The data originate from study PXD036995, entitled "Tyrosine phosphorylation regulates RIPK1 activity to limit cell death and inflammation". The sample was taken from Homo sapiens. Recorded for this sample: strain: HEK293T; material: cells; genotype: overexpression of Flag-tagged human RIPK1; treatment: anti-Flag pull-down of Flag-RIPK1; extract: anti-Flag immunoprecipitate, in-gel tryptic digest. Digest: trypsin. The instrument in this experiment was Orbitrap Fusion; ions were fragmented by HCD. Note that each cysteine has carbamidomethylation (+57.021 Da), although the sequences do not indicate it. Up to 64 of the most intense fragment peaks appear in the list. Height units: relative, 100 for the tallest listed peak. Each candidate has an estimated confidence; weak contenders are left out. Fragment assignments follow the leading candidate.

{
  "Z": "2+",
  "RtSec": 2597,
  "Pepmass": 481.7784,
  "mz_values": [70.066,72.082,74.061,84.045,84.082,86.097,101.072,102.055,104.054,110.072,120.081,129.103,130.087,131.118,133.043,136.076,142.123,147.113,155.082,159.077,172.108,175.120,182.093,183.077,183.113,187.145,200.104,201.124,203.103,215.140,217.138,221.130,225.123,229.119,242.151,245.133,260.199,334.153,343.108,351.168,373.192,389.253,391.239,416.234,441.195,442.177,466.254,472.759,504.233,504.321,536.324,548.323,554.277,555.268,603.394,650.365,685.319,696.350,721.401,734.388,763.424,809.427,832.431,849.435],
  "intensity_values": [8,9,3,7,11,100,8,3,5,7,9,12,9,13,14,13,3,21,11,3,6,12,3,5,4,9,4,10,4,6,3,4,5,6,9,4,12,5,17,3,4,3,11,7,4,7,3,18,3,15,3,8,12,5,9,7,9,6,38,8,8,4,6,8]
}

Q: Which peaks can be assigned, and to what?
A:
- 175.120: y1 +R
- 389.253: y3 +TI
- 536.324: y4 +F
- 650.365: y5 +N
- 721.401: y6 +A
- 242.151: b2 +LQ
- 832.431: y7-NH3
- 416.234: y7-H2O++
- 225.123: b2-NH3
- 74.061: immonium T
- 84.045: immonium Q-NH3
- 86.097: immonium L/I
- 101.072: immonium Q
- 120.081: immonium F

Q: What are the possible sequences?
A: LQANFTIR [high, 99%]
Probable co-eluting peptide: QACVLMIK [z=2] - y1 147.113, b2 200.104, y2 260.199, y3 391.239, y4 504.321, y5 603.394, y6 763.424